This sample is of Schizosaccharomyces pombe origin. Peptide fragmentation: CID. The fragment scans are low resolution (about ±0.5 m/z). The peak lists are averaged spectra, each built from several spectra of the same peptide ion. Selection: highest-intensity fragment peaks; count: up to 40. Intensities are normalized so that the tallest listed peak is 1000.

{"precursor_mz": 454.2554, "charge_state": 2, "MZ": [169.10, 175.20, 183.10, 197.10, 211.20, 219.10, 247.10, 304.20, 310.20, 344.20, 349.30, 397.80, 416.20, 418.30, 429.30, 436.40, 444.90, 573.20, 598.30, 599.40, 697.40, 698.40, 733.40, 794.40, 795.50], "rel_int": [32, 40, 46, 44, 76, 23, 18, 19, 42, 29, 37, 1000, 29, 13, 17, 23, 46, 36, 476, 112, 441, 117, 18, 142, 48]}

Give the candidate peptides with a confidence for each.
LPVFFER
Probability: 0.99

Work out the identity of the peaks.
175.20: y1, 183.10: a2, 211.20: b2, 304.20: y2, 310.20: b3, 349.30: y5 2+, 397.80: y6 2+, 598.30: y4, 599.40: y4 iso1, 697.40: y5, 698.40: y5 iso1, 733.40: b6, 794.40: y6, 795.50: y6 iso1

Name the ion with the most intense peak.
Peak m/z 397.80 -> y6 2+: the last 6 residues (PVFFER), charge 2+.

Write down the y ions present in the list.
y1, y2, y4, y5 and y6.